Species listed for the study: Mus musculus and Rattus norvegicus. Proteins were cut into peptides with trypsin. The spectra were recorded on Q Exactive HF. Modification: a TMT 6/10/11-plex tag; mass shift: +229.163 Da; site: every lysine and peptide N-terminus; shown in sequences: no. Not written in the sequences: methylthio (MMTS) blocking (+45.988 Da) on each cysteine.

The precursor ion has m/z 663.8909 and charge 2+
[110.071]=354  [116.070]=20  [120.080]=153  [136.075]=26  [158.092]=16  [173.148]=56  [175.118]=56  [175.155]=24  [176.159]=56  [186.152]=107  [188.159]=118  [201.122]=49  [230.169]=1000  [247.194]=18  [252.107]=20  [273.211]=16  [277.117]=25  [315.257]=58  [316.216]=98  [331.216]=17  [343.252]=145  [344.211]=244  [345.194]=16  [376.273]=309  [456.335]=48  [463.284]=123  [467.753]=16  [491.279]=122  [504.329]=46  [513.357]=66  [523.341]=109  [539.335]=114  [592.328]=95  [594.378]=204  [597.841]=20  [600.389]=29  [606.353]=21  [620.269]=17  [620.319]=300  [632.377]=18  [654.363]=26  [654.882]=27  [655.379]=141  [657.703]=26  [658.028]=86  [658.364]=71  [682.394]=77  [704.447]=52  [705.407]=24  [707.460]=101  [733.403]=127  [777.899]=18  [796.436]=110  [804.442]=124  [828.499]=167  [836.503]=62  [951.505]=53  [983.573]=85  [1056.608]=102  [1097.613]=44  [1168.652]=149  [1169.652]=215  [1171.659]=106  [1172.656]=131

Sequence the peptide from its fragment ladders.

The precursor's neutral mass is 1325.767 Da, given m/z 663.8909 and charge 2+.

y series (read from the C-terminus; start 19.018, water plus a proton):
y1 376.273: +357.255 = K(+229.16)
y2 523.341: +147.068 = F
y3 594.378: +71.037 = A
y4 707.460: +113.082 = L/I
y5 836.503: +129.043 = E
y6 983.573: +147.070 = F
Taking the last y ion from MH+ leaves 343.20 = N with the terminal +229.16

b series (read from the N-terminus; start 1.007, a proton):
b1 344.211: +343.204 = N with the terminal +229.16
b2 491.279: +147.068 = F
b3 620.319: +129.040 = E
b4 733.403: +113.084 = L/I
b5 804.442: +71.039 = A
b6 951.505: +147.063 = F
Remainder from the last b ion to MH+ minus water: 357.26 = K(+229.16)

Match = NFEIAFK, mass (calc.) = 1325.775 Da. Caveat: nothing in these steps tells L from I.

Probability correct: 99%
Labelled peaks:
120.08,imm. F
230.17,intact tag
316.22,a1
344.21,b1
376.27,y1
463.28,a2
491.28,b2
523.34,y2
592.33,a3
594.38,y3
620.32,b3
654.88,p-H2O²⁺
655.38,p-NH3²⁺
705.41,a4
707.46,y4
733.40,b4
804.44,b5
836.50,y5
951.51,b6
983.57,y6